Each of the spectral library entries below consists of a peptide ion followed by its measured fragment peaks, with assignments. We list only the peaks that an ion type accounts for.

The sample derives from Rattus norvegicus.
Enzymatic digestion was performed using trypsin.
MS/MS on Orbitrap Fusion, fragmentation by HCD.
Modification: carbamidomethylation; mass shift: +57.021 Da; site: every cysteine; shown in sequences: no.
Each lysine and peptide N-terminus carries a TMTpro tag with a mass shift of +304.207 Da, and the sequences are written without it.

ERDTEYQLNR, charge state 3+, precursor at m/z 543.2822
<peaks>
136.076(0.56) = imm(Y)
158.092(0.21) = y(1)-NH3
175.119(1.00) = y(1)
272.135(0.38) = y(2)-NH3
289.162(0.20) = y(2)
292.129(0.18) = YQ internal
353.196(0.29) = b(3)(2+)
402.245(0.35) = y(3)
434.257(0.19) = b(1)
468.241(0.40) = b(5)(2+)
530.304(0.35) = y(4)
549.772(0.32) = b(6)(2+)
597.796(0.30) = y(9)(2+)
613.801(0.62) = b(7)(2+)
693.367(0.69) = y(5)
822.410(0.21) = y(6)
923.457(0.42) = y(7)
1038.483(0.28) = y(8)
</peaks>
ID confidence: 99%

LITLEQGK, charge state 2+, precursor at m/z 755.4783
<peaks>
305.214(0.51) = tag ion
390.303(0.29) = a(1)
418.298(1.00) = b(1)
451.320(0.60) = y(1)
508.341(0.43) = y(2)
531.382(0.50) = b(2)
614.419(0.08) = b(3)-H2O
619.373(0.11) = y(3)-NH3
632.429(0.37) = b(3)
636.399(0.34) = y(3)
727.503(0.09) = b(4)-H2O
745.513(0.16) = b(4)
765.442(0.28) = y(4)
874.555(0.25) = b(5)
878.526(0.11) = y(5)
979.573(0.23) = y(6)
1002.615(0.13) = b(6)
1092.658(0.13) = y(7)
</peaks>
ID confidence: 99%